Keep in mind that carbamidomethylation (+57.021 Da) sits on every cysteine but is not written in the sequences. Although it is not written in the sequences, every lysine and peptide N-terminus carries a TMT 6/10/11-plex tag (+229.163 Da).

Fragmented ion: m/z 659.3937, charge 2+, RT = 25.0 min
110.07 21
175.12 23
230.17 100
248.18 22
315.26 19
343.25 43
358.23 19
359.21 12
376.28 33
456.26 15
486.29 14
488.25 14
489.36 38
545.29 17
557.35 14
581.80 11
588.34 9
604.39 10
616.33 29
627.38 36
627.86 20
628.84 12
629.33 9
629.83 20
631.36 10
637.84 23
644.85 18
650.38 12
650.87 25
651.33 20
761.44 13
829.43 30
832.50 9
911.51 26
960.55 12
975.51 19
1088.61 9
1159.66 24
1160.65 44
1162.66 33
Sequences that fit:
1. QQVEDLK - 98%
PTMs: only the fixed ones
Calculated monoisotopic mass: 1316.7706 Da
Mass error: +1.7 ppm
Protein's organism: Rattus norvegicus
Precursor neutral mass: 1316.773 Da
Residues whose order the peaks leave open: V3-E4
Annotation: 230.17 is intact tag | 489.36 is y2 | 376.28 is y1 | 829.43 is b5 | 650.87 is prec-NH3++ | 358.23 is b1 | 486.29 is b2 | 960.55 is y6 | 650.38 is prec-H2O++ | 604.39 is y3 | 832.50 is y5

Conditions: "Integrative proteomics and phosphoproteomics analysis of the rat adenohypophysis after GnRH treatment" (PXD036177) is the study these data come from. Sample species: Rattus norvegicus. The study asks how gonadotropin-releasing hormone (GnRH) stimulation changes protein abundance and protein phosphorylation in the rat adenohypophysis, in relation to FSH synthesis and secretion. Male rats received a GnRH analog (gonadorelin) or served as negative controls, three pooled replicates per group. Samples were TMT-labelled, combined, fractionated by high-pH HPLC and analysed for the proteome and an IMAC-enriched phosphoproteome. Experimental condition: material: adenohypophysis; multiplexed conditions: negative control and GnRH (gonadorelin) treated. The peptides result from digestion with trypsin. The fragmentation method was HCD, and the measurements were made on Q Exactive HF.